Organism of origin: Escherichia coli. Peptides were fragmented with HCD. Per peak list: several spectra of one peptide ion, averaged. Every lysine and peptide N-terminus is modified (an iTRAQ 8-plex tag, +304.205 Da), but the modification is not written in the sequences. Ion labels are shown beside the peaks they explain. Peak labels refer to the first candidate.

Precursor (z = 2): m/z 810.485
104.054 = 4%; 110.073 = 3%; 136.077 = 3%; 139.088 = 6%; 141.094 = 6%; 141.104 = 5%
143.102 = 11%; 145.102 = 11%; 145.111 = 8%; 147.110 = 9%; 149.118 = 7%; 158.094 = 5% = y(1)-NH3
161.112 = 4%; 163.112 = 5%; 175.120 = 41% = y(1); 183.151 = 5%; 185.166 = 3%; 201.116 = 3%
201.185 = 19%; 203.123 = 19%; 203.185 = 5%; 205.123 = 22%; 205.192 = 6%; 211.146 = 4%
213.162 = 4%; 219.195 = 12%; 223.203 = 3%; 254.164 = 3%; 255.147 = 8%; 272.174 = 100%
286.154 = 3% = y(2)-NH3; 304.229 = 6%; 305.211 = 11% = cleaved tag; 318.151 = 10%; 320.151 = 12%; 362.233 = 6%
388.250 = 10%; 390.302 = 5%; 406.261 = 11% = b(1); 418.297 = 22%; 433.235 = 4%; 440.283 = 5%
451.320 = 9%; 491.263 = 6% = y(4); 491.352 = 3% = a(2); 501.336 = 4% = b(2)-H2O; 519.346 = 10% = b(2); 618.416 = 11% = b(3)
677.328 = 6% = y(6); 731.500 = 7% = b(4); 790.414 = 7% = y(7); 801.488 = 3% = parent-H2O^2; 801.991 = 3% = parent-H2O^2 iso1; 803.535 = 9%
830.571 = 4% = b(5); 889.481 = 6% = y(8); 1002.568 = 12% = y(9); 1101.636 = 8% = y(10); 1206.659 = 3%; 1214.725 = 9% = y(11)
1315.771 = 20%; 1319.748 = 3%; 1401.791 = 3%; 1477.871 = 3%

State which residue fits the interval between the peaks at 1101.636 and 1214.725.
The observed gap, 113.089, agrees with the residue mass of leucine or isoleucine (L/I), 113.084.

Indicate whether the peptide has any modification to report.
Negative.

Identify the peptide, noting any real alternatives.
{"TLVLVIGESTQR": "high"}

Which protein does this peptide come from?
Phosphoethanolamine transferase EptC (eptC, P0CB39), residues 238 to 249.

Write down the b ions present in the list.
b1, b2, b3, b4 and b5.

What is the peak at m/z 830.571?
Assignment for m/z 830.571: b(5), i.e. the first 5 residues (TLVLV), charge 1+.